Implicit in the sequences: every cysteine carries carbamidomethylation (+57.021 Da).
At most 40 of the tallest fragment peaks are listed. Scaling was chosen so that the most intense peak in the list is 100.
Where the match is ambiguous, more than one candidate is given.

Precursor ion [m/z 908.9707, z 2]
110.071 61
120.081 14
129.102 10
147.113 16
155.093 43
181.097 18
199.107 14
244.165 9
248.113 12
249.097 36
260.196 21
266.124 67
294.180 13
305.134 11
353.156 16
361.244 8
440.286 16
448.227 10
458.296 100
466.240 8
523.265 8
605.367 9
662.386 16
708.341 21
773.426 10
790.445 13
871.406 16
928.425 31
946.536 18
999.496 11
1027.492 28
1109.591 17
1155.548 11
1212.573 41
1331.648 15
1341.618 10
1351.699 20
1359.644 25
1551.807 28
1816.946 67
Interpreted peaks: 147.113: y1+, 260.196: y2+, 361.244: y3+, 458.296: y4+, 605.367: y5+, 662.386: y6+, 790.445: y7+, 946.536: y9+, 1109.591: y10+, 1351.699: y13+, 1551.807: y15+, 266.124: b2+, 353.156: b3+, 466.240: b4+, 523.265: b5+, 708.341: b7+, 871.406: b8+, 928.425: b9+, 1027.492: b10+, 1155.548: b11+, 1212.573: b12+, 1359.644: b13+, 129.102: y1-H2O+, 440.286: y4-H2O+, 248.113: b2-H2O+, 249.097: b2-NH3+, 448.227: b4-H2O+, 999.496: a10+, 1331.648: a13+, 181.097: PT-H2O internal, 199.107: PT internal, 110.071: imm(H), 120.081: imm(F)
Top candidate: HQSLGGQYGVQGFPTIK [secure, 99%]
Error: +0.0 ppm
Intensity explained: 82%
Backbone bonds with an ion: 14 of 16
Neutral mass: 1815.927 Da
Residues whose order the peaks leave open: H1-Q2, G6-Q7

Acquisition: Digestion of the proteins employed trypsin. Instrument used: Orbitrap Fusion Lumos.